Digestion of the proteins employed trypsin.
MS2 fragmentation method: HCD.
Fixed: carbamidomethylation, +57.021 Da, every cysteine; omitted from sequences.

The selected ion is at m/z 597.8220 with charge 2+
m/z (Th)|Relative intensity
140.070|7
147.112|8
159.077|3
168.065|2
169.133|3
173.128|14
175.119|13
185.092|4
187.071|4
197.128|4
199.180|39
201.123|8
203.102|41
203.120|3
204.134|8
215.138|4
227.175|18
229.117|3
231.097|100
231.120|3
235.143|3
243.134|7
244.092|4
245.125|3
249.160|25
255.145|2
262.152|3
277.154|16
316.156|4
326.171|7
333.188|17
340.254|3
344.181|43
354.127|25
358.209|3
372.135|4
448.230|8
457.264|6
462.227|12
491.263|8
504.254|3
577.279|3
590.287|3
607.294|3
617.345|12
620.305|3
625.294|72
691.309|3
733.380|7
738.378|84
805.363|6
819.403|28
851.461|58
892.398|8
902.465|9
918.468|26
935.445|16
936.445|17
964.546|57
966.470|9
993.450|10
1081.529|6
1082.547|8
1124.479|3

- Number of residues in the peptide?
  It has 10 residues.

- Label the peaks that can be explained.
  175.119: y1 +R, 262.152: y2 +S, 333.188: y3 +A, 462.227: y4 +E, 625.294: y5 +Y, 738.378: y6 +L, 851.461: y7 +L, 964.546: y8 +L, 231.097: b2 +TE, 344.181: b3 +L, 457.264: b4 +L, 245.125: y2-NH3, 326.171: b3-H2O, 203.102: a2, 159.077: int AS, 199.180: int LL-CO, 215.138: int EL-CO, 227.175: int LL, 243.134: int EL, 249.160: int LY-CO, 277.154: int LY

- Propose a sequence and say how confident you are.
  TELLLYEASR - 0.99

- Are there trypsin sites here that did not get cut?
  The peptide contains none.